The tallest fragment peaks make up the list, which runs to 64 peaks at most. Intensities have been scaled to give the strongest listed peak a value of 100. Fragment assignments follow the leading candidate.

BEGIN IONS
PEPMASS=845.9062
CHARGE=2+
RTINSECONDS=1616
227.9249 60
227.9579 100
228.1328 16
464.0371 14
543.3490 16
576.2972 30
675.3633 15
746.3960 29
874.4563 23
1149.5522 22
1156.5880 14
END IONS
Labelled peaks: 576.30 -> y5; 675.36 -> y6; 746.40 -> y7; 874.46 -> y8; 1149.55 -> y10; 228.13 -> b2; 1156.59 -> y11-64
Putative peptide: VQNEAM(+15.99)QQAVC(+57.02)GALR - 0.90
Molecular formula: C67H115N23O24S2 | Calculated mass: 1689.7927 Da | Precursor error: +3.1 ppm | Explained intensity: 44% | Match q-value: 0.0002 | Measured neutral mass: 1689.798 Da | Order not fixed by the main ion series: V1-Q2, N3-A5, M6-Q7, C11-R15

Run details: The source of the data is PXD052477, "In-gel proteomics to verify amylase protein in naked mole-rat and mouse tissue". Species in the dataset: Mus musculus and Heterocephalus glaber. The protein sample was treated with trypsin for digestion. Setup: Orbitrap Exploris 480, HCD.